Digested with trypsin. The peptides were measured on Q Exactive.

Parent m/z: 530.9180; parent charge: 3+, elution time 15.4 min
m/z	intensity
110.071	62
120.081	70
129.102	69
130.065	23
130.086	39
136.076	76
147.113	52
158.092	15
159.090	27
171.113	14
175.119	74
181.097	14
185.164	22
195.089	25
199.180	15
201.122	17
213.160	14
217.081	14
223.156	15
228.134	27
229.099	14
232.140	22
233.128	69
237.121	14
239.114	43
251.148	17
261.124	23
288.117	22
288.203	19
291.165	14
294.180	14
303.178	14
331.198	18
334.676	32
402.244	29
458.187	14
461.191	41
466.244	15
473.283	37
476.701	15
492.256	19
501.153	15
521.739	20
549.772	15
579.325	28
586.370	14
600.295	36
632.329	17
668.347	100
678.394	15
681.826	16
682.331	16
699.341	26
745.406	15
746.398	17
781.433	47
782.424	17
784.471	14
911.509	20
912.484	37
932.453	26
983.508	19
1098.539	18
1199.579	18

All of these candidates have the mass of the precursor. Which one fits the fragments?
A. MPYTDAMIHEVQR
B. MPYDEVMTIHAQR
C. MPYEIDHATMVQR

MPYTDAMIHEVQR, labeled A.

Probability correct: 99%
Peak assignments: 110.07 [imm H], 136.08 [imm Y], 158.09 [y1-17], 175.12 [y1], 229.10 [b2], 288.12 [int(TDA)], 303.18 [y2], 334.68 [y5(2+)], 402.24 [y3], 492.26 [y8(2+)], 549.77 [y9(2+)], 600.30 [y10(2+)], 668.35 [y5], 681.83 [y11(2+)], 682.33 [y11(2+)+i], 781.43 [y6], 912.48 [y7], 983.51 [y8], 1098.54 [y9], 1199.58 [y10]